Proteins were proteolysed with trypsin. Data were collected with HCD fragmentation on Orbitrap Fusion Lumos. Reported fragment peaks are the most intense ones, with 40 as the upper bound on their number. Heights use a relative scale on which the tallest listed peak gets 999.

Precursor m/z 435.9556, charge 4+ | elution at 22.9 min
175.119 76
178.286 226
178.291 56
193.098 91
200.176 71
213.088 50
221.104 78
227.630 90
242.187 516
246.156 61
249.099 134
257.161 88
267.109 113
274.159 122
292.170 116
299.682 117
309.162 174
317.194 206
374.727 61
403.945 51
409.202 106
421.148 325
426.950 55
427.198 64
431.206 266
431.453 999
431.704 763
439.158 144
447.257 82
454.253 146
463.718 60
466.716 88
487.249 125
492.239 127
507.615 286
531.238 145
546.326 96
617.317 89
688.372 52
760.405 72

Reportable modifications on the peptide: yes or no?
Yes, report deamidation on N8.

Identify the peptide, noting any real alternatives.
EHGDLKEN[+0.9840]AEYHAAR (0.98)

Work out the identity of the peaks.
mz,ion
175.119,y1
246.156,y2
317.194,y3
454.253,y4
227.630,y4(2+)
617.317,y5
309.162,y5(2+)
409.202,y7(2+)
466.716,y8(2+)
531.238,y9(2+)
492.239,y13(3+)
267.109,b2
439.158,b4
249.099,b2-18
421.148,b4-18
431.453,p-18(4+)
242.187,int(LK)
431.704,p-18(4+) M+1

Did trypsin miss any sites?
1 skipped, after K6.

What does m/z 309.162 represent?
m/z 309.162 is identified as y5(2+), representing the last 5 residues (YHAAR), charge 2+.

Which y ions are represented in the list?
y1, y2, y3, y4, y5, y7, y8, y9 and y13.